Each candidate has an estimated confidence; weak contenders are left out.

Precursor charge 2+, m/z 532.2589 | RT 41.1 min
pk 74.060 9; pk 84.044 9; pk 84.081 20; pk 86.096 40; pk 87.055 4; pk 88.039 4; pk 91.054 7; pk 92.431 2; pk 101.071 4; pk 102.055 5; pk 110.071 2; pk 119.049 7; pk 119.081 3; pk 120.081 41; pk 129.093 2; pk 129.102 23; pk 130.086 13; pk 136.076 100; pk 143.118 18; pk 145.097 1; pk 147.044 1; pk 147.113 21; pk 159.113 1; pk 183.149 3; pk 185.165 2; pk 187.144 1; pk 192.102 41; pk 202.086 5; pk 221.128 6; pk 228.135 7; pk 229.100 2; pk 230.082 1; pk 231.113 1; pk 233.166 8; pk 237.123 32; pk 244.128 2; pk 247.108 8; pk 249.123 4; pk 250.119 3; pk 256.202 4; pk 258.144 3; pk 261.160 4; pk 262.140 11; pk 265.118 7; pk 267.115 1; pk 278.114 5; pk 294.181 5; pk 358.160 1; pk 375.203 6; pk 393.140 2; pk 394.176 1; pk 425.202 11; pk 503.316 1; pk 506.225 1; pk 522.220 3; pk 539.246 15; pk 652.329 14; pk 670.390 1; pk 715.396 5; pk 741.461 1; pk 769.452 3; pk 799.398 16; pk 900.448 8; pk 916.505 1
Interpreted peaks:
147.113	y(1) +K
262.140	y(2) +D
425.202	y(3) +Y
539.246	y(4) +N
652.329	y(5) +L
799.398	y(6) +F
900.448	y(7) +T
265.118	b(2) +YT
129.102	y(1)-H2O
130.086	y(1)-NH3
244.128	y(2)-H2O
522.220	y(4)-NH3
247.108	b(2)-H2O
394.176	b(3)-H2O
237.123	a(2)
221.128	internal TF-CO
228.135	internal LN
231.113	internal TF-H2O
233.166	internal FL-CO
249.123	internal TF
250.119	internal NY-CO
261.160	internal FL
278.114	internal NY
375.203	internal FLN
393.140	internal NYD
506.225	internal LNYD
74.060	imm(T)
84.081	imm(K-NH3)
86.096	imm(L/I)
87.055	imm(N)
88.039	imm(D)
120.081	imm(F)
136.076	imm(Y)
Possible identities:
1. YTFLNYDK | 99%
Modifications: none
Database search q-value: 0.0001
Observed mass: 1062.503 Da
Residues the ladder does not order: none

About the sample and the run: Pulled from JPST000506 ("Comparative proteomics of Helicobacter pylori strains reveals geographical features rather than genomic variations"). Peptides were generated by digestion with trypsin.